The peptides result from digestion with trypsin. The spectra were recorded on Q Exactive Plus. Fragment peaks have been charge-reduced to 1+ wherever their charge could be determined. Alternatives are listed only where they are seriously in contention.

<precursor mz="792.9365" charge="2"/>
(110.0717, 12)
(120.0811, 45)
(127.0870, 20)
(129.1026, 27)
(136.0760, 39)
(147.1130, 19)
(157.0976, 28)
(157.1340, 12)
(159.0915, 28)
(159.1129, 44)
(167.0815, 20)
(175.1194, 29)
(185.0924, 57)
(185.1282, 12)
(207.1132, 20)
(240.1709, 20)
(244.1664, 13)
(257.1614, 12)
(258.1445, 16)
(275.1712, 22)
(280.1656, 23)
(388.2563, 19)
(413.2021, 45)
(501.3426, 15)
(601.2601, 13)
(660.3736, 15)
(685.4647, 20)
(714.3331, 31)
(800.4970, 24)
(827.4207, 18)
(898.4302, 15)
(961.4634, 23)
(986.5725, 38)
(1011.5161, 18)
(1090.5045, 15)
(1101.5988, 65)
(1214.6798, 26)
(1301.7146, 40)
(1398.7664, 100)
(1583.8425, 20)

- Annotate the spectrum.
  147.1130 is y1 +K | 275.1712 is y2 +Q | 388.2563 is y3 +I | 501.3426 is y4 +L | 685.4647 is y6 +LA | 800.4970 is y7 +D | 986.5725 is y8 +W | 1101.5988 is y9 +D | 1214.6798 is y10 +I | 1301.7146 is y11 +S | 1398.7664 is y12 +P | 129.1026 is y1-H2O | 257.1614 is y2-H2O | 258.1445 is y2-NH3 | 159.1129 is a2 | 157.0976 is int. PS-CO | 157.1340 is int. LA-CO | 167.0815 is int. PS-H2O | 185.0924 is int. PS | 185.1282 is int. LA | 413.2021 is int. PSID | 159.0915 is imm. W

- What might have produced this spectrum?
  SVPSIDWDLALIQK, 99%

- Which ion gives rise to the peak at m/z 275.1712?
  The signal at m/z 275.1712 corresponds to y2, namely the last 2 residues (QK), charge 1+.

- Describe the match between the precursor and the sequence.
  Calculated m/z: 792.9352; error: +1.6 ppm.

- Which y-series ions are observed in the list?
  y1, y2, y3, y4, y6, y7, y8, y9, y10, y11 and y12.

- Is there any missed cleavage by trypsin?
  No, none.